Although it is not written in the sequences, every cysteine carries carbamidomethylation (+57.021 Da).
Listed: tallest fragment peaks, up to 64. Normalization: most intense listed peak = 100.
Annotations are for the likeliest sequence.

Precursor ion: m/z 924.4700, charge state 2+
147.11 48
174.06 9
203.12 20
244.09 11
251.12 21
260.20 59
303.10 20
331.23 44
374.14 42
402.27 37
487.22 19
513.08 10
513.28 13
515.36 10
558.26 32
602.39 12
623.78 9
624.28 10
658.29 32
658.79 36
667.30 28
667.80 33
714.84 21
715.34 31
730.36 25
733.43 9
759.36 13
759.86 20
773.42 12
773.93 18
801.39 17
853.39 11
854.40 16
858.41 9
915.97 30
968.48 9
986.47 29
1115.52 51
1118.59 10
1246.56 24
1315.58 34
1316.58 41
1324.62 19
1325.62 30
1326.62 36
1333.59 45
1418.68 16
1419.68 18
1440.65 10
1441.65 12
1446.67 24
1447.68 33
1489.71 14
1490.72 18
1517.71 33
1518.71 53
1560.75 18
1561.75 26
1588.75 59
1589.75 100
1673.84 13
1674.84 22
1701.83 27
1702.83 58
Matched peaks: 147.11 = y1 +K | 260.20 = y2 +L | 331.23 = y3 +A | 402.27 = y4 +A | 515.36 = y5 +L | 602.39 = y6 +S | 733.43 = y7 +M | 1118.59 = y11 | 773.42 = y15²⁺ | 174.06 = b1 +(+42.01)-M | 303.10 = b2 +E | 374.14 = b3 +A | 487.22 = b4 +L | 730.36 = b6 +SR | 801.39 = b7 +A | 858.41 = b8 +G | 986.47 = b9 +Q | 1115.52 = b10 +E | 558.26 = b10²⁺ | 1246.56 = b11 +M | 623.78 = b11²⁺ | 1333.59 = b12 +S | 667.30 = b12²⁺ | 1446.67 = b13 +L | 1517.71 = b14 +A | 759.36 = b14²⁺ | 1588.75 = b15 +A | 1701.83 = b16 +L | 1315.58 = b12-H2O | 658.29 = b12-H2O²⁺ | 714.84 = b13-H2O²⁺ | 1418.68 = a13 | 1489.71 = a14 | 1560.75 = a15 | 1673.84 = a16 | 624.28 = b11²⁺ 13C | 658.79 = b12-H2O²⁺ 13C | 667.80 = b12²⁺ 13C | 715.34 = b13-H2O²⁺ 13C | 759.86 = b14²⁺ 13C | 773.93 = y15²⁺ 13C | 1316.58 = b12-H2O 13C | 1419.68 = a13 13C | 1447.68 = b13 13C | 1490.72 = a14 13C | 1518.71 = b14 13C | 1561.75 = a15 13C | 1589.75 = b15 13C | 1674.84 = a16 13C
Interpretation: (+42.01)-MEALSRAGQEMSLAALK
Confidence: 0.99
Molecular formula: C77H134N22O26S2
Matched intensity: 82%
Bond coverage: 15 of 16
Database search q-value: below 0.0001
Observed mass: 1846.925 Da
Order not fixed by the main ion series: S5-R6

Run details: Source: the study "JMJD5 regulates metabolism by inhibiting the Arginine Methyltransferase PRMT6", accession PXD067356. Species in the dataset: Homo sapiens and Mus musculus. Experimental condition: genotype: JMJD5 catalytically dead mutant. Proteolysis was carried out with trypsin. Fragmentation: HCD; instrument: Orbitrap Fusion Lumos.